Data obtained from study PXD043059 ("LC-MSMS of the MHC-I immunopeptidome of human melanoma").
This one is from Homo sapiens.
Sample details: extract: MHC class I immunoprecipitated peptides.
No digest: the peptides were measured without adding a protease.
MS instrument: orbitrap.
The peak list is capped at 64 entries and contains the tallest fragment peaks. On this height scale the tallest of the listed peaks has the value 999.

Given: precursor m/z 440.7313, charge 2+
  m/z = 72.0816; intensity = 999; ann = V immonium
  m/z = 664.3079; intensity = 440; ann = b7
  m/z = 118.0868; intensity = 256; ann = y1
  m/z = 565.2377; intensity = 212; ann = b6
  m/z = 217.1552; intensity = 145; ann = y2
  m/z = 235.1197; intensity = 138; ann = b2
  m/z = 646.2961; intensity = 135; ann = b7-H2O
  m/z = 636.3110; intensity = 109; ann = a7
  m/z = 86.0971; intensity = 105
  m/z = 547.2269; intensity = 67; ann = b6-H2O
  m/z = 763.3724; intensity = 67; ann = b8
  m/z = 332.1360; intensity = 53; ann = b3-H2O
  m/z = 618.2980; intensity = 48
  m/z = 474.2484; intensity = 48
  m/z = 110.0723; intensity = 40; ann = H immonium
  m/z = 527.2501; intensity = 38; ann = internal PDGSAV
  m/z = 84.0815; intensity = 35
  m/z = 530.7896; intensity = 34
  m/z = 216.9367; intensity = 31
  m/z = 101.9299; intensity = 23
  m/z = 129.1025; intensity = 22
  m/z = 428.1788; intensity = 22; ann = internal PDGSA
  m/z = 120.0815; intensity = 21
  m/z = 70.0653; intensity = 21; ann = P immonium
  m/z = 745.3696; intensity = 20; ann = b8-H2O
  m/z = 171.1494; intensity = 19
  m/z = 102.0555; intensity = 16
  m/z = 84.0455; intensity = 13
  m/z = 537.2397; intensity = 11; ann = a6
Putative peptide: HPDGSAVVV
Assignment confidence: 95%
Alternative assignments: none in contention
Mods: none
Molecular formula: C38H61N11O13
Theoretical neutral mass: 879.4450 Da
Precursor error: +3.4 ppm
Matched intensity: 87%
Bond coverage: 4 of 8
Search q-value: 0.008
Protein match: Lysosomal acid glucosylceramidase (GBA1, P04062)
Residues: 490-498
Protein's organism: Homo sapiens
Precursor neutral mass: 879.448 Da
Order taken from the database: H1-P2, D3-A6